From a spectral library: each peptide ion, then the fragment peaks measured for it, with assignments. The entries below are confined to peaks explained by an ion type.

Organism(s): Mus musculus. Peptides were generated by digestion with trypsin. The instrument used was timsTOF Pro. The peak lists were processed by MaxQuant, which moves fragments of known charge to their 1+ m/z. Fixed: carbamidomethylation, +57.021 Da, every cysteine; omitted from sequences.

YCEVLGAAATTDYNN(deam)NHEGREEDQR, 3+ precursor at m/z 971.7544
303.173 5 y2
324.099 15 b2
389.146 4 internal CEV
445.201 3 y7^2
453.140 30 b3
552.207 21 b4
635.280 8 y10^2
665.293 29 b5
692.802 5 y11^2
722.320 6 b6
793.349 4 b7
864.390 6 b8
917.401 2 b9-18
939.892 3 b17-17^2
1052.448 4 y18-17^2
1295.568 3 y23^2
1661.705 9 y13
1978.824 9 y16
2049.858 12 y17
2120.890 29 y18
2248.950 100 y20
2461.090 14 y22
2590.153 34 y23
Confidence in the match: probable
Also possible: YCEVLGAAATTDYN(deam)NNHEGREEDQR (unlikely)